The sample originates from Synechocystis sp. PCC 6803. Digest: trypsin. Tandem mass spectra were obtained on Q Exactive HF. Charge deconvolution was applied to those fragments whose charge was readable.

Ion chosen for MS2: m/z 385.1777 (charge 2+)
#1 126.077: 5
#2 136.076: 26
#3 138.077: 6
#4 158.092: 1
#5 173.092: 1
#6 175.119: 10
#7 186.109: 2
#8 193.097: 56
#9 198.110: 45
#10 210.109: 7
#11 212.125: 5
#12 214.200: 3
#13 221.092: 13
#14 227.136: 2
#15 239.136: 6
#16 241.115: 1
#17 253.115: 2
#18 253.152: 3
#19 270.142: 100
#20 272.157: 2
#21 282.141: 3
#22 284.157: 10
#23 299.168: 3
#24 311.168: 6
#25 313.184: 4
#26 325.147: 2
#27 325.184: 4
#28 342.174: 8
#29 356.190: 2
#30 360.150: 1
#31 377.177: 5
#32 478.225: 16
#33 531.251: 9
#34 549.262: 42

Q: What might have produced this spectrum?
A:
#1 GYATSDR - 0.95

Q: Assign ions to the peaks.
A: 136.076 (imm(Y)), 158.092 (y1-NH3), 173.092 (internal AT), 175.119 (y1), 193.097 (a2), 221.092 (b2), 360.150 (y3-NH3), 377.177 (y3), 478.225 (y4), 531.251 (y5-H2O), 549.262 (y5)

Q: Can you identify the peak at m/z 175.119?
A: Peak m/z 175.119 -> y1: the last residue (R), charge 1+.

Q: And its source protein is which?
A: Phycobilisome 32.1 kDa linker polypeptide, phycocyanin-associated, rod 2 (cpcC2, P73204), residues 174 to 180.

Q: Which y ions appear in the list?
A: y1, y3, y4 and y5.

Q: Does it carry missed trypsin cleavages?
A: There are none.